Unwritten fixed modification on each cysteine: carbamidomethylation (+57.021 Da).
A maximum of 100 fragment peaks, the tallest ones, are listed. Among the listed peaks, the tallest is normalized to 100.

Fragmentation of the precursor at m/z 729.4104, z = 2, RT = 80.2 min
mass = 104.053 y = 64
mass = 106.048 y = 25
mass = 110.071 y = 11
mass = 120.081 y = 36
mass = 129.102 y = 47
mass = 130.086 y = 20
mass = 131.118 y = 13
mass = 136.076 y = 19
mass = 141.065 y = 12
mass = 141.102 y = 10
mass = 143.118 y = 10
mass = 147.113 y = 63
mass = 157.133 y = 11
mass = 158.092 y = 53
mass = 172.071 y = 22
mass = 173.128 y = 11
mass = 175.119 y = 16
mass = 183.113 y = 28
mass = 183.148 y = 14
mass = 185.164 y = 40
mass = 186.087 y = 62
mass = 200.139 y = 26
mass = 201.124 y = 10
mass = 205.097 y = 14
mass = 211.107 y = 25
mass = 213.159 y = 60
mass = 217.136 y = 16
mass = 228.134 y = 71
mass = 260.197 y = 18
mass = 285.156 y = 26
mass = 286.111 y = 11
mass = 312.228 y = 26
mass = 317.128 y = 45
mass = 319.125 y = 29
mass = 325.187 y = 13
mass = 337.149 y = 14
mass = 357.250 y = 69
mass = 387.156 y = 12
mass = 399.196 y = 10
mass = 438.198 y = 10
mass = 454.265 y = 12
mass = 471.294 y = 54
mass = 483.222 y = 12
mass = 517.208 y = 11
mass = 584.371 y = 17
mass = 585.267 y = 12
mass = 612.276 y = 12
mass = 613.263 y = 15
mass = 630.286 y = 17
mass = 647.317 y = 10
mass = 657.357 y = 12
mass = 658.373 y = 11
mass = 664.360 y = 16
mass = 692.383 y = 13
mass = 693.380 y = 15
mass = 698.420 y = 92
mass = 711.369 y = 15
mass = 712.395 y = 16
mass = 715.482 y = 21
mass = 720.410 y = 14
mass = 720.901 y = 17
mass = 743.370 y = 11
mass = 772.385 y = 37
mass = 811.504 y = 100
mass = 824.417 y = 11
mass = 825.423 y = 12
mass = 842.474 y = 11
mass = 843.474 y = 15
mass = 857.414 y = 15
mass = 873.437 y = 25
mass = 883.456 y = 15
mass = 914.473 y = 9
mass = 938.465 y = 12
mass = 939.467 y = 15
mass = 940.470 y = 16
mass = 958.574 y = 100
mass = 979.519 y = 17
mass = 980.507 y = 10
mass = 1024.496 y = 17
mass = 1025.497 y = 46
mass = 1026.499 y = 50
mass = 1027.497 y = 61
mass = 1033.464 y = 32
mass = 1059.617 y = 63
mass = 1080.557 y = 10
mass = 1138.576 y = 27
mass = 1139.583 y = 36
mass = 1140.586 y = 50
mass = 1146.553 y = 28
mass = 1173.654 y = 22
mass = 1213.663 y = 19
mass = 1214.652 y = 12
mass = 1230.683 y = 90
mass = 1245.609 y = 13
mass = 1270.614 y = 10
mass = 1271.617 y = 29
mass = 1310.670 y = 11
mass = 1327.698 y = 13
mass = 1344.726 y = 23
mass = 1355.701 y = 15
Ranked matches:
  INGNTFININPIK (99%)
Modifications: none
Monoisotopic mass: 1456.8038 Da
Precursor error: +1.7 ppm
Cleavages seen: 12 of 12
Stretches of unproven order: none
Peak identities: 120.081 = immonium F, 129.102 = y1-H2O, 130.086 = y1-NH3, 147.113 = y1, 172.071 = int(NG), 200.139 = a2, 211.107 = b2-NH3, 228.134 = b2, 260.197 = y2, 285.156 = b3, 325.187 = int(INP), 357.250 = y3, 399.196 = b4, 454.265 = y4-NH3, 471.294 = y4, 483.222 = b5-NH3, 584.371 = y5, 630.286 = b6-NH3, 647.317 = b6, 664.360 = y12-NH3++, 698.420 = y6, 720.410 = precursor-H2O++, 720.901 = precursor-NH3++, 743.370 = b7-NH3, 811.504 = y7, 857.414 = b8-NH3, 958.574 = y8, 1059.617 = y9, 1173.654 = y10, 1213.663 = y11-NH3, 1230.683 = y11, 1327.698 = y12-NH3, 1344.726 = y12

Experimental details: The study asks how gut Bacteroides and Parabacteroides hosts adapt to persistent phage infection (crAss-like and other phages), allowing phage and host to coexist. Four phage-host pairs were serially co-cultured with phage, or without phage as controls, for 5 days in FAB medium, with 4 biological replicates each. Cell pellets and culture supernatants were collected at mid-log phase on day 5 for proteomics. The proteins had been digested by trypsin. Instrument used: Orbitrap Exploris 480. Fragmentation used: HCD.